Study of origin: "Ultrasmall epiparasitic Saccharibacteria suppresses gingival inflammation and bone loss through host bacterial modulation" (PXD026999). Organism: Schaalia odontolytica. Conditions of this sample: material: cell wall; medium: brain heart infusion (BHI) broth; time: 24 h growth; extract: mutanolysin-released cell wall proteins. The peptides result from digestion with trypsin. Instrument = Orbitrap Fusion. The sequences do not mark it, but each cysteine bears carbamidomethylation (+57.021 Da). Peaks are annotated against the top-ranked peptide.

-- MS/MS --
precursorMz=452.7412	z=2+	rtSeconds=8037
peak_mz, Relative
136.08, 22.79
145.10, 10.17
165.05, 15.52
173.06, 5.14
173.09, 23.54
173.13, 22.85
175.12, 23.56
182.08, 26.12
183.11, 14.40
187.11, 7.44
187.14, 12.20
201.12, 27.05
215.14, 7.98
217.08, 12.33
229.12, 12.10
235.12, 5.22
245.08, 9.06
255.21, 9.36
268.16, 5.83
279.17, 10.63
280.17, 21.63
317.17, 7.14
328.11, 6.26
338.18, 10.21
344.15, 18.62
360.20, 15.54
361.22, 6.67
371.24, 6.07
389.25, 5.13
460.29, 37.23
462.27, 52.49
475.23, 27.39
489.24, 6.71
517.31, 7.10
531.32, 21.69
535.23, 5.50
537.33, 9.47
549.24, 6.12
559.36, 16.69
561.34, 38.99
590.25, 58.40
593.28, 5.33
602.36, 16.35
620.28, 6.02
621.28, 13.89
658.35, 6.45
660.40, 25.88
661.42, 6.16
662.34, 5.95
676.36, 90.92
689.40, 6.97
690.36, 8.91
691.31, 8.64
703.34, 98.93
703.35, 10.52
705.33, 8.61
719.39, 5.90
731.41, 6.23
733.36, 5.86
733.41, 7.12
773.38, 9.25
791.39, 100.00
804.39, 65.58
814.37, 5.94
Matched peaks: 175.12 y1 | 361.22 y3 | 462.27 y4 | 561.34 y5 | 676.36 y6 | 791.39 y7 | 229.12 b2 | 344.15 b3 | 658.35 y6-H2O | 773.38 y7-H2O | 201.12 a2
Sequence: LDDVTVSR
Match confidence: secure, 99%
Elemental formula: C37H65N11O15; Error: +1.9 ppm; Cleavages seen: 6 of 7; Specificity: one end was not made by the enzyme; Order not fixed by the main ion series: V6-S7